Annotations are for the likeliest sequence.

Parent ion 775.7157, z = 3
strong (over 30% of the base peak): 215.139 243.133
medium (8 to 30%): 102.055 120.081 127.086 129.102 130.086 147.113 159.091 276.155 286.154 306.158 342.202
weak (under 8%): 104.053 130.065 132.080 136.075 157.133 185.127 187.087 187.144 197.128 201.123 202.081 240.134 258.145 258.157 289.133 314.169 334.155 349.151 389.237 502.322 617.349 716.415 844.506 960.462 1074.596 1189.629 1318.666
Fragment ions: y1+ = 147.113 | y2+ = 276.155 | y3+ = 389.237 | y4+ = 502.322 | y5+ = 617.349 | y6+ = 716.415 | y7+ = 844.506 | y9+ = 1074.596 | y10+ = 1189.629 | y11+ = 1318.666 | b2+ = 243.133 | b3+ = 342.202 | y1-H2O+ = 129.102 | y1-NH3+ = 130.086 | y2-H2O+ = 258.145 | a2+ = 215.139 | SN internal = 202.081 | VW-CO internal = 258.157 | VW internal = 286.154 | WF-CO internal = 306.158 | WF internal = 334.155 | FSN internal = 349.151 | Imm-E = 102.055 | Imm-M = 104.053 | Imm-F = 120.081 | Imm-W = 159.091
Best candidate: LEVWFSNMEDTEKVDLLEK
Posterior probability: 0.99
Modifications: none | Calculated monoisotopic mass: 2324.1246 Da | Explained intensity: 83% | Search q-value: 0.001 | Protein: Uncharacterized protein (PCOR1329_LOCUS56424, A0ABN9VDT8) | Residues: 188-206 | Residues the ladder does not order: L1-E2, W4-M8, T11-E12

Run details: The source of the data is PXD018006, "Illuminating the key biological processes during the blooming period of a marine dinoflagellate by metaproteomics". Source species: Prorocentrum donghaiense. Cleaved with trypsin. Which instrument and fragmentation? Q Exactive HF and HCD.